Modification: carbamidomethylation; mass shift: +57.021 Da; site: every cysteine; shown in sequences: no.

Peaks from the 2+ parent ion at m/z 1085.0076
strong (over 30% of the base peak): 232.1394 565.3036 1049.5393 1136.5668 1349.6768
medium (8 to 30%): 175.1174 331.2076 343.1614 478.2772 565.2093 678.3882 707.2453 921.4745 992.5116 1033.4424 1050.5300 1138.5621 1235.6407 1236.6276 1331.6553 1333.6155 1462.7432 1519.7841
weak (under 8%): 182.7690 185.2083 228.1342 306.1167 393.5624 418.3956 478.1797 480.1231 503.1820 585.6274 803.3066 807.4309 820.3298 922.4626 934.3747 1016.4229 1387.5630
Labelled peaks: 175.1174 -> y1, 232.1394 -> y2, 331.2076 -> y3, 478.2772 -> y4, 565.3036 -> y5, 678.3882 -> y6, 807.4309 -> y7, 921.4745 -> y8, 992.5116 -> y9, 1049.5393 -> y10, 1136.5668 -> y11, 1235.6407 -> y12, 1349.6768 -> y13, 1462.7432 -> y14, 1519.7841 -> y15, 228.1342 -> b2, 343.1614 -> b3, 503.1820 -> b4, 707.2453 -> b6, 820.3298 -> b7, 934.3747 -> b8, 1033.4424 -> b9, 1331.6553 -> y13-H2O, 803.3066 -> b7-NH3, 1016.4229 -> b9-NH3, 478.1797 -> int(CM[Oxidation]GI), 480.1231 -> int(DCM[Oxidation]G)
Peptide call: LNDCM[Oxidation]GINVSGANEISFVGR
Probability correct: 99%
Mods: oxidation on M5 | Monoisotopic mass: 2167.9990 Da | Error: +0.7 ppm | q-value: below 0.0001 | Order taken from the database: L1-N2

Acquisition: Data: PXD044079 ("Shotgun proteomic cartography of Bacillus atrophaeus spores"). The sample under study is from Bacillus atrophaeus ATCC 9372. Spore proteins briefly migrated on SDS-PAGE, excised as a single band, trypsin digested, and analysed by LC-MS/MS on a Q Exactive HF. The sample: strain: ATCC 9372; material: spores; extract: SDS-PAGE single band, trypsin digest. The enzyme used for digestion was trypsin. Instrument used: Q Exactive HF.